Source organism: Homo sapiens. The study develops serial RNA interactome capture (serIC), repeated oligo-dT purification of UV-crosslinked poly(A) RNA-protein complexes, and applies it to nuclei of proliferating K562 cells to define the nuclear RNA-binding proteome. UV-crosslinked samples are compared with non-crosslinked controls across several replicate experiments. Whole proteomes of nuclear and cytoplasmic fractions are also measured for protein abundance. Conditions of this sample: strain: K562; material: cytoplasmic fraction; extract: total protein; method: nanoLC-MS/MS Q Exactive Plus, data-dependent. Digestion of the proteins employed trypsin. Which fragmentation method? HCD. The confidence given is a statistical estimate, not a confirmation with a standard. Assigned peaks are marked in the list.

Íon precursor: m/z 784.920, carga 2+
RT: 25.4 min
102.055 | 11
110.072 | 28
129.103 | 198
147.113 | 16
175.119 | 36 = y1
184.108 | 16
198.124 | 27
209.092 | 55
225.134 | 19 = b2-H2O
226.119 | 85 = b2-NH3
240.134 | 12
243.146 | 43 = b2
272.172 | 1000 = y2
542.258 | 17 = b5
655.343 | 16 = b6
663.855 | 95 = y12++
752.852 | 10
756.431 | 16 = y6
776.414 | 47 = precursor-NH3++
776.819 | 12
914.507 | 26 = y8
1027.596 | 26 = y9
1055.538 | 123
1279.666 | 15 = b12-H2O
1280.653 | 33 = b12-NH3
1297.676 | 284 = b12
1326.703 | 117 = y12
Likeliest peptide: NKPSDLGTKLQDPR
P(correct): 90%
Competing matches: n/a
Elemental formula: C66H113N21O23; Share of listed intensity explained: 79%; Backbone bonds with an ion: 6 of 13; Source protein: Stress-induced-phosphoprotein 1 (STIP1, P31948); Residues: 161-174; Organism: Homo sapiens; Measured neutral mass: 1567.825 Da; Order taken from the database: N1-K2, P3-D5, G7-T8, K9-D12